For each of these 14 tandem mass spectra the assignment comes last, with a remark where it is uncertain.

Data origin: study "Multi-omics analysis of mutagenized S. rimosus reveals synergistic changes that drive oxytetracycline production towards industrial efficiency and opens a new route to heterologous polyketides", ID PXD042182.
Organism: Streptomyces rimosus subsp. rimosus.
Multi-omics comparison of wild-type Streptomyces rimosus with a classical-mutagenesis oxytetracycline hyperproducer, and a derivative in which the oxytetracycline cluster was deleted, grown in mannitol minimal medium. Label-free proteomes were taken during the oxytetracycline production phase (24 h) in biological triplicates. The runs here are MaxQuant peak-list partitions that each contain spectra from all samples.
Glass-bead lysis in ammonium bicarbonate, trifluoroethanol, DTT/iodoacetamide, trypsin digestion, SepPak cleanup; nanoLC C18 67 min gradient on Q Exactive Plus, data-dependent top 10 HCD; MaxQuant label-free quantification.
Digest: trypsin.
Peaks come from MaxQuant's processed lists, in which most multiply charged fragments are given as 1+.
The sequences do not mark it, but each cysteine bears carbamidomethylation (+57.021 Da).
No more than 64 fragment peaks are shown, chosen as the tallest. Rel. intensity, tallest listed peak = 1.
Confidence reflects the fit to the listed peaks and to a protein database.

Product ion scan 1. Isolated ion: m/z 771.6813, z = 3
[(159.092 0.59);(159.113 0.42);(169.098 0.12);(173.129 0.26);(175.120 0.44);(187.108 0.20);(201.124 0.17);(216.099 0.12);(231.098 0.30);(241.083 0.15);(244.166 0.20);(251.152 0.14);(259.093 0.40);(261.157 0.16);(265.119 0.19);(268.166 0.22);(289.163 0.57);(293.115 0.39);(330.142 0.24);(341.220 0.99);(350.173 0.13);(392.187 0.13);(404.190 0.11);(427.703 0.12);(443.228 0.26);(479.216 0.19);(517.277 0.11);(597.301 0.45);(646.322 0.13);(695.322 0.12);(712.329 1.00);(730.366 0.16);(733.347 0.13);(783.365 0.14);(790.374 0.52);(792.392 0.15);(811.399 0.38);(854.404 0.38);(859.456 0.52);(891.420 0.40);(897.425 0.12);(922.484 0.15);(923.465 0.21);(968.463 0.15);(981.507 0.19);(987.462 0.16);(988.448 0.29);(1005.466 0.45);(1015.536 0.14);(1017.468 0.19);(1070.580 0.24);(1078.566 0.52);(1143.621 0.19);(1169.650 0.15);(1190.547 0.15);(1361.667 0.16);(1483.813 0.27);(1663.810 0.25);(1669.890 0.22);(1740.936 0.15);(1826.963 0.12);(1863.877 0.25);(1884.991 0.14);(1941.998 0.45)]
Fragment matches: nothing assigned
Top candidate: not identified

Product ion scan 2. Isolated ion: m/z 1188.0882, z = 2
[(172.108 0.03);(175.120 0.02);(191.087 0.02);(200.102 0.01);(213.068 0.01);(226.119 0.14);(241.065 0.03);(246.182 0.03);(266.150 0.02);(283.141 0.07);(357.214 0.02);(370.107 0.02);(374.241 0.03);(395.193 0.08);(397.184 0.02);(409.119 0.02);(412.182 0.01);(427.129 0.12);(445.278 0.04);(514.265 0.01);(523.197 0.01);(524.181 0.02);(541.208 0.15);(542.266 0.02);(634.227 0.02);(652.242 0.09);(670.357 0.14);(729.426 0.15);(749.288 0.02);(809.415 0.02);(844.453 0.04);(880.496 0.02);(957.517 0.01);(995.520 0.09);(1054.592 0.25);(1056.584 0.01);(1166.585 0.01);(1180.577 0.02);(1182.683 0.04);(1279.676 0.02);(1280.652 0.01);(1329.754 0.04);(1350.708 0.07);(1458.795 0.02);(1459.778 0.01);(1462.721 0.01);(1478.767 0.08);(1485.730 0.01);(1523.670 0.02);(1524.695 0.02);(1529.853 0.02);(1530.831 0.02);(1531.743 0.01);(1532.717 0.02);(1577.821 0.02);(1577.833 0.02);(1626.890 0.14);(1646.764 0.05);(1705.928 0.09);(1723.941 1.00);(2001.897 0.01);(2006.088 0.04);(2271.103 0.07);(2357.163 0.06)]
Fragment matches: nothing assigned
Top candidate: none found

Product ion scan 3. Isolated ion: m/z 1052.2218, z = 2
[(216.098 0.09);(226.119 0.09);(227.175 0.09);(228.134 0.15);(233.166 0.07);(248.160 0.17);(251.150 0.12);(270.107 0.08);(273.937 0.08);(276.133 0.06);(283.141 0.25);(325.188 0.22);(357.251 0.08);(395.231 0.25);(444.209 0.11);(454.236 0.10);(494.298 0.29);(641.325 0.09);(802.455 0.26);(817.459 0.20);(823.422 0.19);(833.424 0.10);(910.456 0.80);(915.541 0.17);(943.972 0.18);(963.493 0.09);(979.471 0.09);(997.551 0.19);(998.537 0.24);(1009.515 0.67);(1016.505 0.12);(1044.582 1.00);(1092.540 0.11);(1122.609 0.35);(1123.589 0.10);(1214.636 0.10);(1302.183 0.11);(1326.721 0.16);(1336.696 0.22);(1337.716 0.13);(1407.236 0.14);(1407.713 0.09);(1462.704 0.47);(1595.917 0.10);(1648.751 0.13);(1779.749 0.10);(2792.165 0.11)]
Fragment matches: nothing assigned
Top candidate: unassigned

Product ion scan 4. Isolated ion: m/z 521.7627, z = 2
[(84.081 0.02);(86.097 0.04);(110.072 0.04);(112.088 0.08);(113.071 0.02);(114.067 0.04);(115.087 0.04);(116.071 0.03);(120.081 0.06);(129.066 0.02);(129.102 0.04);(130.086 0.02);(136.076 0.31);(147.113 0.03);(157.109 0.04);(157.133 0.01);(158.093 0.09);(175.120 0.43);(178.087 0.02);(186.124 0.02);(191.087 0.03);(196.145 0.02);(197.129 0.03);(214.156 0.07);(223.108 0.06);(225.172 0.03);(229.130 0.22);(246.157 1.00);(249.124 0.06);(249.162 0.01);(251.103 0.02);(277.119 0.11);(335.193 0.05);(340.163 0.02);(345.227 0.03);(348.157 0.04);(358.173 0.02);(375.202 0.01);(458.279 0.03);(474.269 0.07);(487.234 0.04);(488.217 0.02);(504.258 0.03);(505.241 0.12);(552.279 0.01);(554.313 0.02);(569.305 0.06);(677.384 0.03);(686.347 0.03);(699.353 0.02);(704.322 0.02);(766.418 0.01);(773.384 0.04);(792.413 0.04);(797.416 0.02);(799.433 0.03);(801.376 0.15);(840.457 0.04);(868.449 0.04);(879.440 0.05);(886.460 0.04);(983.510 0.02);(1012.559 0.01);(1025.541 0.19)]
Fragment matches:
ion	m/z
y1	175.120
y3	375.202
y6	704.322
y7	801.376
y1-H2O	157.109
y1-NH3	158.093
y3-NH3	358.173
a2	214.156
Imm-L/I	86.097
Imm-R-NH3	112.088
Top candidate: QIPAEEAER
Confidence: more likely than not

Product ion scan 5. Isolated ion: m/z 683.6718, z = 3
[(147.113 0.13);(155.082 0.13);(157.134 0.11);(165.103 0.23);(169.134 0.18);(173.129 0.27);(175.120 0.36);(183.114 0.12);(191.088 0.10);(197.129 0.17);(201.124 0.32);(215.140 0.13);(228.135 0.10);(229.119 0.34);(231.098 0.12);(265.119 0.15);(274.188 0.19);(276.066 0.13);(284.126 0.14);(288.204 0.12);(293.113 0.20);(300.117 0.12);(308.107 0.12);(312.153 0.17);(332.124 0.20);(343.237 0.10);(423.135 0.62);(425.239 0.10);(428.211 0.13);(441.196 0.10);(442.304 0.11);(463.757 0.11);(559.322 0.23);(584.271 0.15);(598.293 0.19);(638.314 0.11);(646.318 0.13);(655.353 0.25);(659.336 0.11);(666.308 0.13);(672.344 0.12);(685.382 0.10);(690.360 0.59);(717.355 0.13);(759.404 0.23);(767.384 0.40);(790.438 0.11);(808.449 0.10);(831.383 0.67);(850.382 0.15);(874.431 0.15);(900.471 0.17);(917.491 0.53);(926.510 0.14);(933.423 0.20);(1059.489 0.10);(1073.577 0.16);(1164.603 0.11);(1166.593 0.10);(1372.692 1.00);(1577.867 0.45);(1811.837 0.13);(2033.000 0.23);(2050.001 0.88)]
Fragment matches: nothing assigned
Top candidate: none found

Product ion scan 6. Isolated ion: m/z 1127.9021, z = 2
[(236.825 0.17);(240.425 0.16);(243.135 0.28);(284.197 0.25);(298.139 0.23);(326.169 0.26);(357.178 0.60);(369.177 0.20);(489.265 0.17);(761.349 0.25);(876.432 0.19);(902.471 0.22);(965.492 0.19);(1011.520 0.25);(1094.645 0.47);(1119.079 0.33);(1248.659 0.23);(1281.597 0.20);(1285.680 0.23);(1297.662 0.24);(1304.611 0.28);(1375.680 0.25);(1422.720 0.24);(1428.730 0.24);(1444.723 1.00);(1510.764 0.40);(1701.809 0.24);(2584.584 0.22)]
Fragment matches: nothing assigned
Top candidate: no confident match

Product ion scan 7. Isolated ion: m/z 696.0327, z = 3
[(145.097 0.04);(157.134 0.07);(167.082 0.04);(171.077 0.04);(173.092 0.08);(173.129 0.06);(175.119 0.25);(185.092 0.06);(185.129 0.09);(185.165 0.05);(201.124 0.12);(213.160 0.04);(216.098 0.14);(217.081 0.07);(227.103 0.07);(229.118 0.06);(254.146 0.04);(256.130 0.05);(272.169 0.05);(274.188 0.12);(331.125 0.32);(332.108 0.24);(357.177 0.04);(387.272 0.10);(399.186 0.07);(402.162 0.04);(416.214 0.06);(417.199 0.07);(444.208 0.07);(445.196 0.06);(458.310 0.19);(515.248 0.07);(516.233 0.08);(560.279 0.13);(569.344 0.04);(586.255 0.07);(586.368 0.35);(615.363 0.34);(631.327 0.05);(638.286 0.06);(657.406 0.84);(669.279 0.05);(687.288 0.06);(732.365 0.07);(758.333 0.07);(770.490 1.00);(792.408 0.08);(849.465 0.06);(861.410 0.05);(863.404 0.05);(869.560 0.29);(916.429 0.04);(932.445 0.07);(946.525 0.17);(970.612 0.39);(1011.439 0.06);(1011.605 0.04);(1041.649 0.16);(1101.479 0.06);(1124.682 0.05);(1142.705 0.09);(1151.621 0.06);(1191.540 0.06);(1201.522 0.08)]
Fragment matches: nothing assigned
Top candidate: not identified

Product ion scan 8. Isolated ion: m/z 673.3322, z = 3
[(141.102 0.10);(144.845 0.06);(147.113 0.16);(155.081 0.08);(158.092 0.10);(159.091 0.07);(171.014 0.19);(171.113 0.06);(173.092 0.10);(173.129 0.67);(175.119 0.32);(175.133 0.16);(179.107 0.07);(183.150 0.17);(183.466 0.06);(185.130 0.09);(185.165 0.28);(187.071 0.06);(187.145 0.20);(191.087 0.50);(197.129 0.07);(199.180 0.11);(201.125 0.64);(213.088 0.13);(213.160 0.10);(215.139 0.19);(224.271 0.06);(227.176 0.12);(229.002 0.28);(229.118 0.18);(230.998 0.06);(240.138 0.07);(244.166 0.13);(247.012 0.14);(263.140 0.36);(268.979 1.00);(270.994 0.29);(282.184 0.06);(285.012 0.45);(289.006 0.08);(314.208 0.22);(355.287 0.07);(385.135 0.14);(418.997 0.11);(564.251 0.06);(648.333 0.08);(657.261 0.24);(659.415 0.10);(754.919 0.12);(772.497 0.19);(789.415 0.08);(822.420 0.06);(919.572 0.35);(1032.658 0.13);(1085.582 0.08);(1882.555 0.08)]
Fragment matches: nothing assigned
Top candidate: not identified

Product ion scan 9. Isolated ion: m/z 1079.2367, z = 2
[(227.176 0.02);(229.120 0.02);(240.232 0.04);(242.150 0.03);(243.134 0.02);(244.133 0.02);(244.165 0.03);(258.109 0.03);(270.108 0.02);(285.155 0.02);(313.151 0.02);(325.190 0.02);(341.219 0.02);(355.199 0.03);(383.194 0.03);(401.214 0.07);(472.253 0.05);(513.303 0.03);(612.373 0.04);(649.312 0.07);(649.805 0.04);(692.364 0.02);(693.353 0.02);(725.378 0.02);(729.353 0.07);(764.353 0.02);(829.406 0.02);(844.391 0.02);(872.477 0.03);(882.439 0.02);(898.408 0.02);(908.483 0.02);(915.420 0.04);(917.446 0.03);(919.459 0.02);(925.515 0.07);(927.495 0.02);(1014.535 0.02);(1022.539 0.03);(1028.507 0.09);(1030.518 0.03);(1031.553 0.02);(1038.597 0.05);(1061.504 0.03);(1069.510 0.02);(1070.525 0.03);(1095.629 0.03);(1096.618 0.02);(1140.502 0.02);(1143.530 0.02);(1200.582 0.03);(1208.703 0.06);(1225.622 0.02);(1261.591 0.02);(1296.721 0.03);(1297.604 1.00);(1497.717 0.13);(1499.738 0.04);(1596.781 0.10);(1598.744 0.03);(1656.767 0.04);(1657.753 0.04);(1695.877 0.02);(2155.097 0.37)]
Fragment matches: nothing assigned
Top candidate: no reliable match

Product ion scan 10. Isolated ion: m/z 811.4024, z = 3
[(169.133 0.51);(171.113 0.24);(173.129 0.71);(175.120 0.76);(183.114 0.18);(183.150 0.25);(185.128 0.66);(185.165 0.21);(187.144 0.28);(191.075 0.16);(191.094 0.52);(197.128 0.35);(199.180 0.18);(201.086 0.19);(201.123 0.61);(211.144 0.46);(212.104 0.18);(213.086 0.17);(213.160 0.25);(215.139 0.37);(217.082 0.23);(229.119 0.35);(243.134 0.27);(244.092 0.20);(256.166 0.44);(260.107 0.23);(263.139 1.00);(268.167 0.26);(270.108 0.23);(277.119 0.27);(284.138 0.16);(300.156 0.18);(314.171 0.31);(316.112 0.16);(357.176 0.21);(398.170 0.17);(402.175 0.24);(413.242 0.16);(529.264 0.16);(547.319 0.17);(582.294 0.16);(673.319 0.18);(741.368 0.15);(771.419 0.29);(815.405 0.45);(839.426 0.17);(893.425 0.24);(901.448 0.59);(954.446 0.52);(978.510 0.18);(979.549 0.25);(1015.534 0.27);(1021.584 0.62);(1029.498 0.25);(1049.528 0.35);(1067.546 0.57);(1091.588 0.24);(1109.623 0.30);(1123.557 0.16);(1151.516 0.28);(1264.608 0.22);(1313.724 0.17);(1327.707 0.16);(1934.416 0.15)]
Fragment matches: nothing assigned
Top candidate: unidentified

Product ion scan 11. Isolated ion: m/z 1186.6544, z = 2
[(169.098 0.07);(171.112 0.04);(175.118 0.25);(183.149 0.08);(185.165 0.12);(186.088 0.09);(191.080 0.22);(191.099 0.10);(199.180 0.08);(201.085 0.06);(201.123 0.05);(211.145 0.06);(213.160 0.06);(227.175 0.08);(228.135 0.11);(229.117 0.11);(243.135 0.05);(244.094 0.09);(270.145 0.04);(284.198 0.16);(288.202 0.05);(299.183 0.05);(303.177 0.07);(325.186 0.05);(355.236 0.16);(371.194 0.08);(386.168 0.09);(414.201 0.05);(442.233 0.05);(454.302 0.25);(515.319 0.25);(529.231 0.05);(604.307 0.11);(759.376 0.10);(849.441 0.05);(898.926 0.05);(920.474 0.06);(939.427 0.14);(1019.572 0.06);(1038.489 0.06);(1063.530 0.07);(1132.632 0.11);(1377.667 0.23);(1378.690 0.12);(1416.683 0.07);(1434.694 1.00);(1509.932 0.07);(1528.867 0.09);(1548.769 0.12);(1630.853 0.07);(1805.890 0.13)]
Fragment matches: nothing assigned
Top candidate: no peptide assigned

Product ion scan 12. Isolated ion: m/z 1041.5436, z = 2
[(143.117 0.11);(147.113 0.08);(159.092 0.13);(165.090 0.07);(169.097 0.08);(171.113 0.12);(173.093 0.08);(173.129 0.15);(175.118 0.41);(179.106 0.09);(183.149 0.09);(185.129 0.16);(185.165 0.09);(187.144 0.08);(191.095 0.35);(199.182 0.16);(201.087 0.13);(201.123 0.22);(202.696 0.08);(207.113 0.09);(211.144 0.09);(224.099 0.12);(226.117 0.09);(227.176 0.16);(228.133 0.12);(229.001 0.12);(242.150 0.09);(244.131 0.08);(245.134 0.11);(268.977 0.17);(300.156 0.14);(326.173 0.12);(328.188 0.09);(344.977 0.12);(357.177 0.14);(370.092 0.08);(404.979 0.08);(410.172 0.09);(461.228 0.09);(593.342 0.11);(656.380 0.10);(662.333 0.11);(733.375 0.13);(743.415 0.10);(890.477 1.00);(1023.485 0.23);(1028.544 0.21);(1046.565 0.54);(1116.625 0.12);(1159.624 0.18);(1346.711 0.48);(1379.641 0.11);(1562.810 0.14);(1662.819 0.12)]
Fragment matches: nothing assigned
Top candidate: none found

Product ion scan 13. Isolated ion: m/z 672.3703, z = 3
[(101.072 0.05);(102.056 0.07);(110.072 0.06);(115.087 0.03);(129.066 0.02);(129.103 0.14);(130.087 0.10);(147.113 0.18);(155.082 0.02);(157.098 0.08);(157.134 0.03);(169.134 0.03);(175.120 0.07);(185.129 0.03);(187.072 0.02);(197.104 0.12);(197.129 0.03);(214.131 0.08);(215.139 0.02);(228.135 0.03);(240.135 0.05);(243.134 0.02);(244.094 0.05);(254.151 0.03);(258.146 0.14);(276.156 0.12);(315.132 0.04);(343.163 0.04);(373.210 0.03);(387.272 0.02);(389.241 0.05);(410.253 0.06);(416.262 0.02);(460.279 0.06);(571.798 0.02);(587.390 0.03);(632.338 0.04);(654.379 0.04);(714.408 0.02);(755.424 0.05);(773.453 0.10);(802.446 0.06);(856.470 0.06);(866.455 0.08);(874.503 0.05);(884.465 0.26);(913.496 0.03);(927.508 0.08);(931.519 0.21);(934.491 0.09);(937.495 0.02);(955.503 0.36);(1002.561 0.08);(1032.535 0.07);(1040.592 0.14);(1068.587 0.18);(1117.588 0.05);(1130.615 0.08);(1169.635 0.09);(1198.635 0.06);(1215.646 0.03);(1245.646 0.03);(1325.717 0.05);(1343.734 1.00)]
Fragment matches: nothing assigned
Top candidate: unidentified

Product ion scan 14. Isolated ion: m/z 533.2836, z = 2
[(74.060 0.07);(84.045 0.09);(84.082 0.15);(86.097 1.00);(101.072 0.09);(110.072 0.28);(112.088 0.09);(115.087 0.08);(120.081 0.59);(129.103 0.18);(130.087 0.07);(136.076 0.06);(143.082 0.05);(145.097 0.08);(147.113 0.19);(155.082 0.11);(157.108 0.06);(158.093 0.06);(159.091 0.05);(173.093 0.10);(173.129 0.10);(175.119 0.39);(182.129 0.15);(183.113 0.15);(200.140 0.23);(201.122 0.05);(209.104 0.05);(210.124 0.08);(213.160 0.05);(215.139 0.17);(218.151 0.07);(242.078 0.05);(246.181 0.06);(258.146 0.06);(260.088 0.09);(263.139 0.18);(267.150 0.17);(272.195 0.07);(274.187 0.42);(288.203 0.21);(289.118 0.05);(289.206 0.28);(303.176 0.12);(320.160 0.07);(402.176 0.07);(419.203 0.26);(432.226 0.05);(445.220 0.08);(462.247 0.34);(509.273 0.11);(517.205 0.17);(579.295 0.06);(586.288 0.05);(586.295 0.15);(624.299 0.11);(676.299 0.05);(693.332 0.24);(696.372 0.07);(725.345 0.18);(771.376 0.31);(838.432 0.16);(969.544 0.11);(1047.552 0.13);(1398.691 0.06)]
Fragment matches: nothing assigned
Top candidate: no reliable match